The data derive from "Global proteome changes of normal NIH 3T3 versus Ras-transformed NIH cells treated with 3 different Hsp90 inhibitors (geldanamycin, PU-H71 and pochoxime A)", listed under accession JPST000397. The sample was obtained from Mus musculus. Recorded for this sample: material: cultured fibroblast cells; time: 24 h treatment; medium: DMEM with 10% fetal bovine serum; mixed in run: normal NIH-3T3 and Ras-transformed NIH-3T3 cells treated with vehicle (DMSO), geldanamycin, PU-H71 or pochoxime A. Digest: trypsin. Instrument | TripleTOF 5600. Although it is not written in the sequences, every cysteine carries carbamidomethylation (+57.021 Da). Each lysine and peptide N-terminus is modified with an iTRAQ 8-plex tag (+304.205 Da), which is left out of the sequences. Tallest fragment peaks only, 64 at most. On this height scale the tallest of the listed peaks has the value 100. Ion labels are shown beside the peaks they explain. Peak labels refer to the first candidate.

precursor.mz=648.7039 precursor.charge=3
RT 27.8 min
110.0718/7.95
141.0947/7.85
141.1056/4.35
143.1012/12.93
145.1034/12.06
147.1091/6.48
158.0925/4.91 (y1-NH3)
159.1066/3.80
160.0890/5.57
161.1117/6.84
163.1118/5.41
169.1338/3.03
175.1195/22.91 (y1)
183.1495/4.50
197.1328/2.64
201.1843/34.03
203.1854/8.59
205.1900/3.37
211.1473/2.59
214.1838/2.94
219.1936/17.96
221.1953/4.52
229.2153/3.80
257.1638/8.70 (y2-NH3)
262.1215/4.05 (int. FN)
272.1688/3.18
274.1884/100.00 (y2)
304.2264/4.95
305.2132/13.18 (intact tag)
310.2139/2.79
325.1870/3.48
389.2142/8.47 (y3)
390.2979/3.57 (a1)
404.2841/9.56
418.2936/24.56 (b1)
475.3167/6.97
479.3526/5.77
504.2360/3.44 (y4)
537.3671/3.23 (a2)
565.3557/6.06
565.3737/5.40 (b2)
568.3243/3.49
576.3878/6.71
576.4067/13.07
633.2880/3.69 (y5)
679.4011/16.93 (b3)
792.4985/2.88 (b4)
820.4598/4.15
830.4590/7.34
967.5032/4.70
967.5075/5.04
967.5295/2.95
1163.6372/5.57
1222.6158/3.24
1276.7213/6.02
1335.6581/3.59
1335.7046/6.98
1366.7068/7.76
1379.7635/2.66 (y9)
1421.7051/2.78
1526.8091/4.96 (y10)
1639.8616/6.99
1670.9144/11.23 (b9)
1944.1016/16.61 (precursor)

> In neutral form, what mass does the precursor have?
1943.090 Da, from (m/z − 1.00728) × 3.

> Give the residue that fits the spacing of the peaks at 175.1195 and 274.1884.
The residue mass of valine (V) is 99.0684, which matches the gap of 99.0689.

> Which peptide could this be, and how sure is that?
1. LFNLSKEDDVR (0.99)